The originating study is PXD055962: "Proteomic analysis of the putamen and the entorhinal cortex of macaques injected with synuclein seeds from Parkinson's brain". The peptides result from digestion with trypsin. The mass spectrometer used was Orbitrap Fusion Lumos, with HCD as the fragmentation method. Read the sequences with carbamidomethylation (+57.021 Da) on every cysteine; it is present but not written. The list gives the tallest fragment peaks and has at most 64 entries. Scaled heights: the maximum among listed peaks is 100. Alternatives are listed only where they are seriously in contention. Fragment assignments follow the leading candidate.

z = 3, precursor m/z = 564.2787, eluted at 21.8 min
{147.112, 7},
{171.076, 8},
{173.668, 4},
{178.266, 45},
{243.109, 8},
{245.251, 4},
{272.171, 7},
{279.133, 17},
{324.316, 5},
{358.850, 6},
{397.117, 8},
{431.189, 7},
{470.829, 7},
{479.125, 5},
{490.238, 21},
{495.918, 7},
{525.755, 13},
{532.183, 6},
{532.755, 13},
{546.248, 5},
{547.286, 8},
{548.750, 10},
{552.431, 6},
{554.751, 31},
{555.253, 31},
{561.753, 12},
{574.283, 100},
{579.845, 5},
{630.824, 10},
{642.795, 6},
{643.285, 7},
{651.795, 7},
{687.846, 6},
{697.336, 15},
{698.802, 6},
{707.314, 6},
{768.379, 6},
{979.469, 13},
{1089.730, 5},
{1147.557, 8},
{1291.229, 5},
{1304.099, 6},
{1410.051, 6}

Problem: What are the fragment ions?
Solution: 171.076 -> b2-H2O, 243.109 -> internal QN, 272.171 -> y2, 431.189 -> b4, 490.238 -> y10++, 525.755 -> y11++, 574.283 -> y12++, 630.824 -> y13++, 687.846 -> y14++, 697.336 -> y6, 768.379 -> y7, 979.469 -> y10, 1147.557 -> y12

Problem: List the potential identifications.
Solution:
- STQNLPAGGPASHSNPR: near certain

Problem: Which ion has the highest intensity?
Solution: m/z 574.283 is assigned as y12++, that is, the last 12 residues (PAGGPASHSNPR), charge 2+.